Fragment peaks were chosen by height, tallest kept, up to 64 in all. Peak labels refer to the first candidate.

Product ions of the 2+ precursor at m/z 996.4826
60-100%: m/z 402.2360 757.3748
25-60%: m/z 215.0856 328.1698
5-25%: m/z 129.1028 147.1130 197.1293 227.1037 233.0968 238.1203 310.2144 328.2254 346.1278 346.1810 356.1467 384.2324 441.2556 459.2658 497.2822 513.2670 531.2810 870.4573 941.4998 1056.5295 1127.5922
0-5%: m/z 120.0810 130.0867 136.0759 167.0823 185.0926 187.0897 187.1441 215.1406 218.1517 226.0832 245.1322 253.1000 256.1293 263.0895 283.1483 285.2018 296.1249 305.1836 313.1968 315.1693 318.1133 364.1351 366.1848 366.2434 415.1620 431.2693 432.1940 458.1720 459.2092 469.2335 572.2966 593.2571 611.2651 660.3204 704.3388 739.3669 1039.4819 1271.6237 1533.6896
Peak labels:
- 757.3748: y7
- 402.2360: y4
- 328.1698: b3-H2O
- 215.0856: b2-H2O
- 513.2670: y5-H2O
- 346.1810: b3
- 531.2810: y5
- 129.1028: y1-H2O
- 356.1467: internal PEE
- 870.4573: y8
- 1056.5295: y10
- 328.2254: internal TLL
- 941.4998: y9
- 147.1130: y1
- 441.2556: b4-H2O
- 227.1037: internal PE
- 310.2144: internal TLL-H2O
- 238.1203: internal PSA-H2O
- 233.0968: b2
- 459.2658: b4
- 197.1293: internal TL-H2O
- 130.0867: y1-NH3
- 1271.6237: y13
- 215.1406: internal TL
- 167.0823: internal PS-H2O
- 305.1836: y3
- 660.3204: y6
- 739.3669: y7-H2O
- 245.1322: internal LM
- 431.2693: a4
- 572.2966: b5-H2O
- 263.0895: internal MM
- 187.1441: internal TL-CO
- 185.0926: internal PS
- 256.1293: internal PSA
- 1533.6896: y15
- 218.1517: y2
- 469.2335: internal LPEE
Interpretation: MTLLMMGSADALPEEPSAK
Probability: 99%
Also possible: none
Formula: C84H142N20O29S3 | Monoisotopic mass: 1990.9414 Da | Taxon: Homo sapiens | Measured neutral mass: 1990.951 Da

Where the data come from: The sample material stems from Homo sapiens. Fragmentation | HCD.